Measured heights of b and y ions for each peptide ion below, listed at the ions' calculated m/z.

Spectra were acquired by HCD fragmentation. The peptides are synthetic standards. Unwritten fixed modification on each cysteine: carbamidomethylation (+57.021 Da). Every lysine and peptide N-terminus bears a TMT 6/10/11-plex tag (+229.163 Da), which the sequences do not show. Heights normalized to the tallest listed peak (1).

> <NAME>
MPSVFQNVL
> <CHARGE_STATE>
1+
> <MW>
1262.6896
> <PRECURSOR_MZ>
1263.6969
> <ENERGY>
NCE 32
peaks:
	345.213 | 0.020 y3
	361.211 | 1.000 b1
	458.263 | 0.070 b2
	473.272 | 0.020 y4
	545.295 | 0.380 b3
	620.340 | 0.020 y5
	644.364 | 0.660 b4
	791.432 | 0.470 b5
	903.493 | 0.190 y8
	919.491 | 0.390 b6
	1033.534 | 0.580 b7
	1132.602 | 0.290 b8

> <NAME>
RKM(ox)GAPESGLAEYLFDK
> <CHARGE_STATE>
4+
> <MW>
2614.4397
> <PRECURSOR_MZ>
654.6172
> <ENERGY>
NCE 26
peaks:
	319.689 | 0.090 y3^2+
	376.231 | 0.030 y4^2+
	376.276 | 0.270 y1
	457.763 | 0.030 y5^2+
	463.596 | 0.010 b9^3+
	491.303 | 0.540 y2
	501.290 | 0.090 b10^3+
	524.969 | 0.180 b11^3+
	567.983 | 0.750 b12^3+
	622.338 | 0.540 b13^3+
	622.863 | 0.020 b7^2+
	638.371 | 1.000 y3
	660.033 | 0.200 b14^3+
	694.890 | 0.060 b9^2+
	709.055 | 0.010 b15^3+
	747.398 | 0.030 b16^3+
	751.455 | 0.260 y4
	786.950 | 0.100 b11^2+
	851.472 | 0.460 b12^2+
	914.518 | 0.040 y5
	933.003 | 0.290 b13^2+
	989.545 | 0.090 b14^2+

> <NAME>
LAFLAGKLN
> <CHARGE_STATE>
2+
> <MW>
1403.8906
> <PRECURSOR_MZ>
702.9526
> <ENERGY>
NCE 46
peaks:
	343.254 | 1.000 b1
	414.291 | 0.940 b2
	561.360 | 0.820 b3
	580.384 | 0.030 b7^2+
	603.403 | 0.090 y3
	660.424 | 0.190 y4
	674.444 | 0.430 b4
	731.461 | 0.230 y5
	745.481 | 0.180 b5
	802.502 | 0.110 b6
	844.545 | 0.090 y6
	991.614 | 0.080 y7
	1062.651 | 0.080 y8